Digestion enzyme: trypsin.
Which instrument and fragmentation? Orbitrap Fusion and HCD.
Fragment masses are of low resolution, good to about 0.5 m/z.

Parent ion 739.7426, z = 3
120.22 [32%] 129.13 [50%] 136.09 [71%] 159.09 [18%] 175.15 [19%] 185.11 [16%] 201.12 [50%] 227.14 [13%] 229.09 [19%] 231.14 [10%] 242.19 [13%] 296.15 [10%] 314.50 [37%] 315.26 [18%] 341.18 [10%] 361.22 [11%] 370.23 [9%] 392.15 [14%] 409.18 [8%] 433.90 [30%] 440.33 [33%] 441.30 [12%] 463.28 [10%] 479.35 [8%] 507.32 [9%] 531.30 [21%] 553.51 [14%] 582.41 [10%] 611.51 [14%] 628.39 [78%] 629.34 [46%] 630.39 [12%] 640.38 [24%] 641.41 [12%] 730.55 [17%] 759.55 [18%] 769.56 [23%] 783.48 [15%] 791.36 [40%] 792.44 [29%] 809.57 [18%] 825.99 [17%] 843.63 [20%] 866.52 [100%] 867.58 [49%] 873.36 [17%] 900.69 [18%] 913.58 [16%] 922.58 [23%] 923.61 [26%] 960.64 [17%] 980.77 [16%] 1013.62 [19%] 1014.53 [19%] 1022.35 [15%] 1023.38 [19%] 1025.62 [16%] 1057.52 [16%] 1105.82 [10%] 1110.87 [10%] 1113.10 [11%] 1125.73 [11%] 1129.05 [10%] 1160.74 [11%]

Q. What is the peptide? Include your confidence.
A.
* VLQQLQVFTFFPESLPAPR, very strong, 99%

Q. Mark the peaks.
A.
175.15,y1
440.33,y4
553.51,y5
640.38,y6
769.56,y7
866.52,y8
433.90,y8^2
1013.62,y9
507.32,y9^2
1160.74,y10
341.18,b3
582.41,b5
809.57,b7
1022.35,b18^2
120.22,imm. F
441.30,y4 isotope
641.41,y6 isotope
867.58,y8 isotope

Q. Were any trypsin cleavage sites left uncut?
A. It has none.

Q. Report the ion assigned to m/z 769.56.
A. The ion observed at m/z 769.56 is y7. It represents the last 7 residues (ESLPAPR), charge 1+.

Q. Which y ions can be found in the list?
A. y1, y4, y5, y6, y7, y8, y9 and y10.